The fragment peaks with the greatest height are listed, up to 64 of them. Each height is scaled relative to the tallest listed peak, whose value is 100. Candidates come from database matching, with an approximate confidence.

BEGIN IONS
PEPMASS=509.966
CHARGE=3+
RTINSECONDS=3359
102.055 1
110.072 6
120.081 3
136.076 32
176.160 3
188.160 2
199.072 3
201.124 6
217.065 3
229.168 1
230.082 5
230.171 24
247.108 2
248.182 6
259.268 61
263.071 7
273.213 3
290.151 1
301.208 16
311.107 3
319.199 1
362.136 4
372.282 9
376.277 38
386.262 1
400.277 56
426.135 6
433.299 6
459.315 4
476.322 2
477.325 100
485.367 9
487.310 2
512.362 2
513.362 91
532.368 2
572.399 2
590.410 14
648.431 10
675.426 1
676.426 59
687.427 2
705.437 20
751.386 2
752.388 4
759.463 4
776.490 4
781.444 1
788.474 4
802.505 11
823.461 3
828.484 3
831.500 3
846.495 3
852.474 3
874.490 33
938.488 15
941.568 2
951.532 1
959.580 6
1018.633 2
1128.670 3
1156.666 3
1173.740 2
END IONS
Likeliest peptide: (+229.16)-AVIYM(+15.99)DITK(+229.16) (confidence 99%)
Elemental formula: C64[13C]8H120N12[15N]2O19S; Explained intensity: 77%; Cleavages seen: 8 of 8; Species: Bacillus subtilis; Observed mass: 1526.876 Da
Peak labels: 477.325 -> y(2), 513.362 -> b(3), 676.426 -> b(4), 400.277 -> b(2), 376.277 -> y(1), 874.490 -> b(6)-CH4SO, 136.076 -> Y immonium, 230.171 -> cleaved tag, 705.437 -> y(4), 301.208 -> b(1), 938.488 -> b(6), 590.410 -> y(3), 648.431 -> a(4), 372.282 -> a(2), 485.367 -> a(3), 263.071 -> int. M(+15.99)D, 426.135 -> int. YM(+15.99)D, 759.463 -> b(5)-CH4SO, 459.315 -> y(2)-H2O, 788.474 -> y(5)-CH4SO, 273.213 -> a(1), 823.461 -> b(5), 852.474 -> y(5), 311.107 -> int. YM(+15.99), 687.427 -> y(4)-H2O, 572.399 -> y(3)-H2O, 951.532 -> y(6)-CH4SO

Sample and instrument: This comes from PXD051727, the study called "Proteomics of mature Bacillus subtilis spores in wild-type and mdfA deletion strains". Source species: Bacillus subtilis PY79. Sample conditions: strain: PY79; material: mature spores; extract: high pH reversed-phase peptide fraction; fraction: 4. Digest: trypsin. Data acquired on Orbitrap Fusion.